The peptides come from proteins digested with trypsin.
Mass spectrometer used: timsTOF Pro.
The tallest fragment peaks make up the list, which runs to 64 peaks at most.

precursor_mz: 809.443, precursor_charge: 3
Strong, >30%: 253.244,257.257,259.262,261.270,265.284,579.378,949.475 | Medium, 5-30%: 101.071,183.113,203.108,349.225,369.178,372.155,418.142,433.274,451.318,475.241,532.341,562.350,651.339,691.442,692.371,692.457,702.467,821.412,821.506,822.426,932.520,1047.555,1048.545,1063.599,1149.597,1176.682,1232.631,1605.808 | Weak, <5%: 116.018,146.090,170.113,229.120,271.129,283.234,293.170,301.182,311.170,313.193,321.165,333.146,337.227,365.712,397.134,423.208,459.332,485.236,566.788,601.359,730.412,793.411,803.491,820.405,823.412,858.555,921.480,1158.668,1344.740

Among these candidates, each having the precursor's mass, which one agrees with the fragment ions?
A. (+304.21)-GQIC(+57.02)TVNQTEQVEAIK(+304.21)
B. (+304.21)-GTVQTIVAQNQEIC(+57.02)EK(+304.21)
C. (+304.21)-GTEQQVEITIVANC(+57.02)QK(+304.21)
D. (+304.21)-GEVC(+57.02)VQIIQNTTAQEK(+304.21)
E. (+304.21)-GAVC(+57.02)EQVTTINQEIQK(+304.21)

(E)
Looking at matched b and y ions, we get 1 for A, 2 for B, 2 for C, 1 for D and 14 for E.

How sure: 99%
What each peak is: 101.071 is Imm-Q; 418.142 is internal-C(+57.02)EQ; 433.274 is b2; 451.318 is y1; 485.236 is internal-INQE; 532.341 is b3; 562.350 is y2-17; 579.378 is y2; 692.371 is b4; 692.457 is y3; 730.412 is y10-18^2; 803.491 is y4-18; 821.412 is b5; 821.506 is y4; 921.480 is a6; 932.520 is y5-17; 949.475 is b6; 1048.545 is b7; 1063.599 is y6; 1149.597 is b8; 1158.668 is y7-18; 1176.682 is y7; 1232.631 is b9-18; 1605.808 is b12